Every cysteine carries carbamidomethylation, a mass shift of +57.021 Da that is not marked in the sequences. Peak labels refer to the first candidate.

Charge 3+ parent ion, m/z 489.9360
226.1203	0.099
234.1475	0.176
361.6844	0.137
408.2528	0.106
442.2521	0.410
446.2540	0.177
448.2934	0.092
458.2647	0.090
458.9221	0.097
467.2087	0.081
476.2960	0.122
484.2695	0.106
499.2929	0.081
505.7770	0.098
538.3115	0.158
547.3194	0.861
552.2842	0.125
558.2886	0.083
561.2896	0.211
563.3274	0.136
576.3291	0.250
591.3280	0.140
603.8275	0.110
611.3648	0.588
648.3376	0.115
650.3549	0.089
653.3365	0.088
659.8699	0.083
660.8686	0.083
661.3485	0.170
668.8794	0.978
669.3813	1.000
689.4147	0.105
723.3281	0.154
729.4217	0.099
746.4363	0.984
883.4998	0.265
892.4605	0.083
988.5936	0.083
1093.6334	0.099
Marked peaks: y2 (234.1475), y5 (576.3291), y6 (689.4147), y7 (746.4363), y8 (883.4998), y8^2 (442.2521), y10 (1093.6334), y10^2 (547.3194), y11^2 (611.3648), y12^2 (668.8794), y12^3 (446.2540), b6^2 (361.6844), b8 (892.4605), b10^2 (561.2896), b12^2 (661.3485), y4-NH3 (458.2647), y10-H2O^2 (538.3115), y12-H2O^2 (659.8699), b10-H2O^2 (552.2842), internal-KPIH (476.2960), y12^2 13C (669.3813)
Putative IDs:
  MDKPIHGITQISK, confident, 99%
PTMs: none
Calculated mass: 1466.7915 Da
Error: -3.6 ppm
Cleavages seen: 10 of 12
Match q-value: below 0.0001

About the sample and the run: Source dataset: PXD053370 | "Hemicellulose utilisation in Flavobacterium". Species of origin: Flavobacterium sp. F52. Sample conditions: material: whole cells; medium: minimal A medium with glucose. The digesting enzyme was trypsin. Analysis was carried out on Orbitrap Fusion.